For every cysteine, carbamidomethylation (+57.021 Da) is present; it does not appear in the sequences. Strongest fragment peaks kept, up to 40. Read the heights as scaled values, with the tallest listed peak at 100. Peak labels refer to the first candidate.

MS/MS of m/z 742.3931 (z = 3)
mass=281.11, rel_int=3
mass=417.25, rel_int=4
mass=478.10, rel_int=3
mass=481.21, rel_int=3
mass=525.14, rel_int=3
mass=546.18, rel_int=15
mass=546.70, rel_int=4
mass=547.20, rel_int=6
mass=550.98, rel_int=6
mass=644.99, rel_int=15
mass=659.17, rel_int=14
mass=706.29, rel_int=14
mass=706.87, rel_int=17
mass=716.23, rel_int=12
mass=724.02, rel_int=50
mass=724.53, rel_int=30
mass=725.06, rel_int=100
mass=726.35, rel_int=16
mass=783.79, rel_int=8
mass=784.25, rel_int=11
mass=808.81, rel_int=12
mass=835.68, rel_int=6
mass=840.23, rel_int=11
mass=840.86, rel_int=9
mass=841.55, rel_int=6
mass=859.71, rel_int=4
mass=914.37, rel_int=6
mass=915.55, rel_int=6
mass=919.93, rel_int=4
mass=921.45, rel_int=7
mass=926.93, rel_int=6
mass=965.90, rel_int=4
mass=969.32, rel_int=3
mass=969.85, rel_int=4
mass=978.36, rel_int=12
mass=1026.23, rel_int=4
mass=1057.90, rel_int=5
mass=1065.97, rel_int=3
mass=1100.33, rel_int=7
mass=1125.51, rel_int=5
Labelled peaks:
y3 +ELR 417.25
y4 +E 546.18
y5 +L 659.17
y7 +YV 921.45
y8 +G 978.36
y9 +F 1125.51
b8 914.37
b9 +W 1100.33
b13^2+ 783.79
b14^2+ +L 840.23
b16^2+ +EE 969.32
b12-18^2+ 725.06
Peptide candidates:
- EPGYQLLLWFGYVLEELR, 90%
Monoisotopic mass: 2224.1568 Da
Precursor error: +0.3 ppm
Bond coverage: 8 of 17
From protein: Endopolyphosphatase (PPN1, Q04119)
Protein positions: 300-317
Observed mass: 2224.157 Da
Residues the ladder does not order: E1-L8, Y12-V13, L17-R18

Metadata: organism=Saccharomyces cerevisiae. Sample details: material: Rad3-protein A immunoprecipitate (TFIIH) from whole-cell extract; medium: CSM minus leucine; extract: IgG pull-down, TEV elution, trypsin digest. The digesting enzyme was trypsin. Instrument: Orbitrap Eclipse. Fragment m/z values are accurate only to about 0.5.